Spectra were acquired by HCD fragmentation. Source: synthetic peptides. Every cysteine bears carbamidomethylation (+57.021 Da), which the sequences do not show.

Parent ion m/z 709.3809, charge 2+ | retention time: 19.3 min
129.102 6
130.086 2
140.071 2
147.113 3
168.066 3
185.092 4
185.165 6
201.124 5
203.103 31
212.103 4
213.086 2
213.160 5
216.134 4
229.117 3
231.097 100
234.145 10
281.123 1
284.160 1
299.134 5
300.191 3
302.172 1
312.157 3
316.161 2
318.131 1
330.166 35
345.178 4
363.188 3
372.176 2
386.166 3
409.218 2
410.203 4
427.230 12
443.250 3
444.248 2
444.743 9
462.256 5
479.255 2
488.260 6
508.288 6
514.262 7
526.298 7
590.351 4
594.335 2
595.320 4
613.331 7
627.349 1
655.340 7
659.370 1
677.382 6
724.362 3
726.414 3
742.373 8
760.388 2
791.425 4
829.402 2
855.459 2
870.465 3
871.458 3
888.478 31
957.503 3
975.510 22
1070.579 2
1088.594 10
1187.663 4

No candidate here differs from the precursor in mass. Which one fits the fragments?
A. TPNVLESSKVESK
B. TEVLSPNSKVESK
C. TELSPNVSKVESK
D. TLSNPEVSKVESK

Best fit: B
Matched b and y ions: 6 for A, 17 for B, 9 for C and 7 for D.

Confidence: confident, 99%
Interpreted peaks:
- 147.113: y1+
- 234.145: y2+
- 363.188: y3+
- 462.256: y4+
- 590.351: y5+
- 677.382: y6+
- 791.425: y7+
- 888.478: y8+
- 444.743: y8++
- 975.510: y9+
- 488.260: y9++
- 1088.594: y10+
- 1187.663: y11+
- 594.335: y11++
- 231.097: b2+
- 330.166: b3+
- 443.250: b4+
- 129.102: y1-H2O+
- 130.086: y1-NH3+
- 216.134: y2-H2O+
- 345.178: y3-H2O+
- 444.248: y4-H2O+
- 659.370: y6-H2O+
- 870.465: y8-H2O+
- 871.458: y8-NH3+
- 957.503: y9-H2O+
- 479.255: y9-H2O++
- 1070.579: y10-H2O+
- 213.086: b2-H2O+
- 312.157: b3-H2O+
- 203.103: a2+
- 302.172: a3+
- 185.092: int(SP)
- 185.165: int(VL-CO)
- 201.124: int(LS)
- 212.103: int(PN)
- 213.160: int(VL)
- 229.117: int(EV)
- 281.123: int(SPN-H2O)
- 299.134: int(SPN)
- 300.191: int(VLS)
- 386.166: int(SPNS)
- 427.230: int(PNSK)
- 526.298: int(PNSKV)
- 655.340: int(PNSKVE)